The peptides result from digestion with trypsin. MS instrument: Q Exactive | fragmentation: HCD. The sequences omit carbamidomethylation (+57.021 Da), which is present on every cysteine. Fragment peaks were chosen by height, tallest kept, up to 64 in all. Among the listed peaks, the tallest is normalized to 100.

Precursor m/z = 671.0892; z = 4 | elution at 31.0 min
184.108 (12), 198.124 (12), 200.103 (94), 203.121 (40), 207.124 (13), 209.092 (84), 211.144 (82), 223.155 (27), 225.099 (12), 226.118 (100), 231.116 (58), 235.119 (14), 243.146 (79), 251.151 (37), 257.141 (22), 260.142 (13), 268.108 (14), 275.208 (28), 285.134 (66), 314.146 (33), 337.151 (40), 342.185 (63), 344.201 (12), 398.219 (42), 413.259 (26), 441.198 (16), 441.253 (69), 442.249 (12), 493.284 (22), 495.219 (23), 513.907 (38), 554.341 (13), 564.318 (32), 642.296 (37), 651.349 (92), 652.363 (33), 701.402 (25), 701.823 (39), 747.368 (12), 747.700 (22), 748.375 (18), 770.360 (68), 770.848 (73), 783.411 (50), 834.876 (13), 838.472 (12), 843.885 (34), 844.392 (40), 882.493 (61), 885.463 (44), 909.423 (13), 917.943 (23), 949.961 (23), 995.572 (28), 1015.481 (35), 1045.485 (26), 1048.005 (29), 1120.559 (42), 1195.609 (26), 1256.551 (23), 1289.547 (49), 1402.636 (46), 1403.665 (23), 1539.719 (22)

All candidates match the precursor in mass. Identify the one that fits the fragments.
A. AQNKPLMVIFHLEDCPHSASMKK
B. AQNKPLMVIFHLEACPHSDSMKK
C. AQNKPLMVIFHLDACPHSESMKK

A: AQNKPLMVIFHLEDCPHSASMKK. The b and y ion matches total 23 for A, 19 for B and 19 for C.

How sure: very strong
Peak identities:
  275.208 y2
  493.284 y4
  564.318 y5
  651.349 y6
  885.463 y8
  1045.485 y9
  1289.547 y11
  1402.636 y12
  701.823 y12++
  1539.719 y13
  770.360 y13++
  513.907 y13+++
  843.885 y14++
  949.961 y16++
  1015.481 y17++
  1120.559 y19++
  747.368 y19+++
  200.103 b2
  314.146 b3
  442.249 b4
  783.411 b7
  882.493 b8
  995.572 b9
  834.876 y14-H2O++
  203.121 internal-MV-CO
  207.124 internal-PH-CO
  211.144 internal-PL
  223.155 internal-HL-CO
  225.099 internal-HS
  231.116 internal-MV
  235.119 internal-PH
  243.146 internal-NK
  251.151 internal-HL
  257.141 internal-FH-CO
  260.142 internal-MK
  285.134 internal-FH
  342.185 internal-PLM
  344.201 internal-LMV
  398.219 internal-IFH
  441.253 internal-PLMV
  495.219 internal-HLED
  701.402 internal-PLMVIF
  747.700 y19+++ isotope
  844.392 y14++ isotope